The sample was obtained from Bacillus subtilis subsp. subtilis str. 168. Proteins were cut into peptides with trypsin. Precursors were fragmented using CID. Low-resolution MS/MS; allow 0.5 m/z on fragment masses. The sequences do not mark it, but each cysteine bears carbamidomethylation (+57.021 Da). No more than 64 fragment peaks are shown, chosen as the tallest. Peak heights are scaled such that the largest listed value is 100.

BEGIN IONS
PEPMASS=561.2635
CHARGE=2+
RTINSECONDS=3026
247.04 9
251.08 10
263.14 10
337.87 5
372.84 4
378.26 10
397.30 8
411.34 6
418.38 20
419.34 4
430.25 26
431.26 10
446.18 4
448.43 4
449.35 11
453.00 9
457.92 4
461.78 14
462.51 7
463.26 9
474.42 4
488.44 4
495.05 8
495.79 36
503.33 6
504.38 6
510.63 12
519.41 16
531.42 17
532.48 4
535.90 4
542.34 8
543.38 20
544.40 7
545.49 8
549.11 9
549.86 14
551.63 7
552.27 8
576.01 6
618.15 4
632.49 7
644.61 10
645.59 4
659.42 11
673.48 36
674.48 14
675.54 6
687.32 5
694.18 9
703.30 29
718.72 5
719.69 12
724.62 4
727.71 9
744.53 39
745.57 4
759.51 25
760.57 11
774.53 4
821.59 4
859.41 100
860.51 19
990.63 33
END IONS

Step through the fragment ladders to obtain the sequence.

With m/z 561.2635 and charge 2+, the precursor has a neutral mass of 1120.512 Da.

y ions in order from the C-terminus, measured from water plus a proton (19.018):
y2 263.14: +244.12 = perhaps D + E, or F + P, or L/I + M, or M(+15.99) + P (order unknown)
y3 378.26: +115.12 = D
y4 449.35: +71.09 = A
y6 659.42: +210.07 = perhaps L/I + P (order unknown)
y7 774.53: +115.11 = D
From the last y ion to the whole peptide (MH+): 346.99 = a gap, left open

Take a proton (1.007) as the start and read the b series from the N-terminus:
b2 247.04: +246.03 = perhaps D + M, or F + V, or M(+15.99) + V (order unknown)
b4 463.26: +216.22 = perhaps D + T, or E + S (order unknown)
b6 673.48: +210.22 = perhaps L/I + P (order unknown)
b7 744.53: +71.05 = A
b8 859.41: +114.88 = D
b9 990.63: +131.22 = M
Last b -> MH+ - H2O (whole peptide): 112.88 = L/I

Given the precursor mass, the b ion at 247.04 and the y ion at 774.53 break bonds that are 100.96 apart: T

Reading, N- to C-terminus: [gap 246.03]TD[gap 210.22]ADML (unresolved stretches are given as masses). L = Leu or Ile.

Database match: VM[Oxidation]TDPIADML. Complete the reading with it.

- VM[Oxidation]: calculated 246.104, observed 246.03
- PI: calculated 210.137, observed 210.22
The peptide's calculated mass is 1120.514 Da.

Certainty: 0.99
Peak assignments: 859.41: b8, 744.53: b7, 673.48: b6, 990.63: b9, 860.51: b8 isotope, 674.48: b6 isotope, 449.35: y4, 659.42: y6, 378.26: y3, 263.14: y2, 463.26: b4, 247.04: b2, 542.34: b5-H2O, 774.53: y7, 745.57: b7 isotope